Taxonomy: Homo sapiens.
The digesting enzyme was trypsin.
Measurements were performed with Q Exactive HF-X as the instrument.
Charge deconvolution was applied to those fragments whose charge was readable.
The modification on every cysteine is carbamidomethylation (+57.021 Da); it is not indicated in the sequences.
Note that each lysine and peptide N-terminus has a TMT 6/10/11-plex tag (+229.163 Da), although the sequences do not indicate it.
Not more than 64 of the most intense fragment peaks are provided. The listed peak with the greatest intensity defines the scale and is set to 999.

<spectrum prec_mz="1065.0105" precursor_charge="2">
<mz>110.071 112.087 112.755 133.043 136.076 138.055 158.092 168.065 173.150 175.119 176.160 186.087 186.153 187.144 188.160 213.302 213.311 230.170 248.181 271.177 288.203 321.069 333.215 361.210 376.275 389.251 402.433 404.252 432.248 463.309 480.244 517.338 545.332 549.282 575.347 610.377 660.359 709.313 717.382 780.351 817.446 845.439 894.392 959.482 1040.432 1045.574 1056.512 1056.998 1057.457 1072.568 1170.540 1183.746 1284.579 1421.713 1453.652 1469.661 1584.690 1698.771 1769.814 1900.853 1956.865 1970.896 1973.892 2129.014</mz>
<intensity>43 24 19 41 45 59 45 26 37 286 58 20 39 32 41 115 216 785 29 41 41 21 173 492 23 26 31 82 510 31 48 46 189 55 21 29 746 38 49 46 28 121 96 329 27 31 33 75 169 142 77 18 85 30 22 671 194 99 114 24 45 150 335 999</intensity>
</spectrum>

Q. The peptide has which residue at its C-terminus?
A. Arginine, written R.

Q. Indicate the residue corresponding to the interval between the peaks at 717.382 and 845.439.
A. The spacing comes out at 128.057. That corresponds to glutamine (Q), residue mass 128.059.

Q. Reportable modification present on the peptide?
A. Modifications to report: none.

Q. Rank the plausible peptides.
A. MALDGQNIYNACCTLR (prob. 99%)

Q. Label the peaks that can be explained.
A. 112.087 = imm. R-NH3, 133.043 = imm. C(cam), 136.076 = imm. Y, 158.092 = y1-NH3, 175.119 = y1, 186.087 = internal GQ, 230.170 = tag ion, 271.177 = y2-NH3, 288.203 = y2, 321.069 = internal CC, 333.215 = a1, 361.210 = b1, 389.251 = y3, 404.252 = a2, 432.248 = b2, 517.338 = a3, 545.332 = b3, 549.282 = y4, 660.359 = b4, 709.313 = y5, 717.382 = b5, 780.351 = y6, 817.446 = a6, 845.439 = b6, 894.392 = y7, 959.482 = b7, 1040.432 = y8-NH3, 1057.457 = y8, 1072.568 = b8, 1170.540 = y9, 1284.579 = y10, 1469.661 = y12, 1584.690 = y13, 2129.014 = p

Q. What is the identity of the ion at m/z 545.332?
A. What appears at m/z 545.332 is b3, namely the first 3 residues (MAL), charge 1+.

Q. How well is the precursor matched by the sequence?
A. The deviation from the calculated m/z of 1065.0106 is -0.1 ppm.

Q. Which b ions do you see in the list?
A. b1, b2, b3, b4, b5, b6, b7 and b8.

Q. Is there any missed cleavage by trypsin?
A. There are none.